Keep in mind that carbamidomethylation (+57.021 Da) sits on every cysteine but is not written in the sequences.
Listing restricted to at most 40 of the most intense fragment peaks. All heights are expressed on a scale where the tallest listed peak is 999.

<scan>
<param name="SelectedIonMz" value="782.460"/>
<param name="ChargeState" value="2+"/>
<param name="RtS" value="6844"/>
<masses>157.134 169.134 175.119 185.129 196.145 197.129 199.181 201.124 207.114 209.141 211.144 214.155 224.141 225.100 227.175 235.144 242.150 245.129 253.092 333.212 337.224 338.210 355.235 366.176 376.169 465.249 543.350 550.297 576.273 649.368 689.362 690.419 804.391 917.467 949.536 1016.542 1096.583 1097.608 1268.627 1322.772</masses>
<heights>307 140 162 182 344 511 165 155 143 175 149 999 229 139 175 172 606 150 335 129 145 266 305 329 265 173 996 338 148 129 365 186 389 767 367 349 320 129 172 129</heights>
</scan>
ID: QILLFSATFPLSVK
Est. probability: 99%
Mods: none | Formula: C76H122N16O19 | Theoretical neutral mass: 1562.9072 Da | Explained intensity: 44% | Backbone bonds with an ion: 6 of 13
Ions assigned:
214.155  a2
543.350  y5
242.150  b2
949.536  y9
355.235  b3
338.210  b3-NH3
224.141  b2-H2O
690.419  y6
227.175  IL internal
199.181  IL-CO internal
201.124  LS internal
245.129  FP internal
211.144  PL internal
337.224  b3-H2O
1322.772  y12
333.212  y3

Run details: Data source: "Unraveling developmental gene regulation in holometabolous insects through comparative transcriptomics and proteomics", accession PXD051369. The sample material stems from Bombyx mori. Conditions of this sample: material: whole animal; time: egg, freshly laid (white); stage: egg. Cleavage enzyme: trypsin. Acquisition: HCD on Orbitrap Exploris 480.